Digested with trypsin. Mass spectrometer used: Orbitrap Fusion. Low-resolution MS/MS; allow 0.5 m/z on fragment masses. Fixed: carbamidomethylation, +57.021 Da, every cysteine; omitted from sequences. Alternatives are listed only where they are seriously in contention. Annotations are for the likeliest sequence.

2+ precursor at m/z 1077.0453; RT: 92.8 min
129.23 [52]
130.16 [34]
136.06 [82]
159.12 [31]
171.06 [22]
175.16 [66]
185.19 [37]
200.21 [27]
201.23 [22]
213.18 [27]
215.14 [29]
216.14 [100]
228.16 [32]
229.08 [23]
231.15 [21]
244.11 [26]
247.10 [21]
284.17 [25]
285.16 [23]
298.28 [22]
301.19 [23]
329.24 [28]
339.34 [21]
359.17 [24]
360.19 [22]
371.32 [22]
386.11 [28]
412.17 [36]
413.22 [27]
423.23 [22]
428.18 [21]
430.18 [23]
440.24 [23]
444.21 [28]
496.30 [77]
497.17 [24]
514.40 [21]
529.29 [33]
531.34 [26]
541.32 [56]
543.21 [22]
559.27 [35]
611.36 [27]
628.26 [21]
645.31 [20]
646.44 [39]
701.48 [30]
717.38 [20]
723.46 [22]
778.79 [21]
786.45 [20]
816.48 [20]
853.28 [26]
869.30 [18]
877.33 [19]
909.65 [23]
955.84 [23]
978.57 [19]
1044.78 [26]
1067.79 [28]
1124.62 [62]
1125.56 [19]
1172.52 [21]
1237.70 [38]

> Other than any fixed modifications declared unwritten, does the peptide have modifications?
No, none to report.

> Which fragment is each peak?
175.16 = y1, 359.17 = y3, 496.30 = y4, 611.36 = y5, 909.65 = y8, 1124.62 = y10, 1237.70 = y11, 216.14 = b2, 329.24 = b3, 430.18 = b4, 559.27 = b5, 228.16 = y2-H2O, 412.17 = b4-H2O, 541.32 = b5-H2O, 301.19 = a3, 531.34 = a5, 497.17 = y4 isotope, 1125.56 = y10 isotope

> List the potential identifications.
TNITEIDEITNNALDHLAR
Reliability: secure
Could also be: -